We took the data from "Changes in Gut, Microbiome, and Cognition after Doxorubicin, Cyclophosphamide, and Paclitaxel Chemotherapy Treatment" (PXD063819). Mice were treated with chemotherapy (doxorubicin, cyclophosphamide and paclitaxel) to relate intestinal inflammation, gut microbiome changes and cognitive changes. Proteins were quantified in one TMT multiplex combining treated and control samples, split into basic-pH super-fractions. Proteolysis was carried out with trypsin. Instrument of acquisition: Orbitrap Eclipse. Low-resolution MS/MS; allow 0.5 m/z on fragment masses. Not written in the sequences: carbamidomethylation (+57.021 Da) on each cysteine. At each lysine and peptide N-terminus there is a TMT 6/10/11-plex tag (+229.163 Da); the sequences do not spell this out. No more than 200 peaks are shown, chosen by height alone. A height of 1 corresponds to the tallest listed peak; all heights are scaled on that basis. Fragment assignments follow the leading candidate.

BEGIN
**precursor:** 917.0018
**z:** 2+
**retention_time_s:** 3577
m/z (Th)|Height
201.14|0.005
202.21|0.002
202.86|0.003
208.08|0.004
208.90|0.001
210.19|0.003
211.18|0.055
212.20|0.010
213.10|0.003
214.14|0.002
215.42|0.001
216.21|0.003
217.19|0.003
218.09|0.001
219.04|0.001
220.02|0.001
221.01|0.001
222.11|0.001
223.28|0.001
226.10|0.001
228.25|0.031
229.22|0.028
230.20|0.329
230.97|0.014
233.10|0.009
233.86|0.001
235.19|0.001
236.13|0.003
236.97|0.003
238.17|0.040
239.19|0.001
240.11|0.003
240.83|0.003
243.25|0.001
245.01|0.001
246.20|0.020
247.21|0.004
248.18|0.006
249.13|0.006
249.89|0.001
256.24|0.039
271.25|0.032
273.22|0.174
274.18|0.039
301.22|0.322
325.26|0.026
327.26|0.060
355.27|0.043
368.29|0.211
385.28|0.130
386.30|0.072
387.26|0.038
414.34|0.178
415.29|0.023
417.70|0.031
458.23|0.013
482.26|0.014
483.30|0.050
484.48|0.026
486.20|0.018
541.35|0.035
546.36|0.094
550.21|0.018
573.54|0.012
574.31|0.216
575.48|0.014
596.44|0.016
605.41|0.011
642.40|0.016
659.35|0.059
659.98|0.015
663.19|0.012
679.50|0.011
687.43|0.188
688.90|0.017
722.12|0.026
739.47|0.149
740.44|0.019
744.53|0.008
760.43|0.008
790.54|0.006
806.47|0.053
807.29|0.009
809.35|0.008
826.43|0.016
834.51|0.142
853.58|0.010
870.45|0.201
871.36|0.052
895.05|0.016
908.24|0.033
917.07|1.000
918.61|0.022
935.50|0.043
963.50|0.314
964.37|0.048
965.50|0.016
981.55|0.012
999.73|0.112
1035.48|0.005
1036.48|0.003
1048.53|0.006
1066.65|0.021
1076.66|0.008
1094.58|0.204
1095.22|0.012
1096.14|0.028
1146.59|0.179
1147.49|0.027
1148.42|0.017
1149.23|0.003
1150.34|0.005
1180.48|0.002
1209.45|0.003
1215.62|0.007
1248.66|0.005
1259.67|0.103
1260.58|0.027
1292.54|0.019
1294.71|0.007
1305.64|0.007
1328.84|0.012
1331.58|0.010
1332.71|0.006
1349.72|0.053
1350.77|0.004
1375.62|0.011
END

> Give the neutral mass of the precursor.
It comes to 1831.989 Da, via (m/z − 1.00728) × 2.

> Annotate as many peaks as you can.
271.25	y2-NH3
273.22	a1
301.22	b1
368.29	y3-NH3
385.28	y3
414.34	b2
415.29	b2 iso1
541.35	y5
546.36	a3
574.31	b3
575.48	b3 iso1
642.40	y6
659.35	a4
687.43	b4
739.47	y7
740.44	y7 iso1
806.47	a5
834.51	b5
853.58	y8-NH3
870.45	y8
871.36	y8 iso1
908.24	prec-H2O^2+
935.50	a6
963.50	b6
964.37	b6 iso1
981.55	y9-H2O
999.73	y9
1066.65	a7
1076.66	b7-H2O
1094.58	b7
1146.59	y10
1147.49	y10 iso1
1259.67	y11
1260.58	y11 iso1
1292.54	b9
1349.72	b10
1350.77	b10 iso1

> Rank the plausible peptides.
ALCLFEMPTGVPLR
Match probability: 99%
Next best: nothing close

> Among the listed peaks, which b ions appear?
b1, b2, b3, b4, b5, b6, b7, b9 and b10.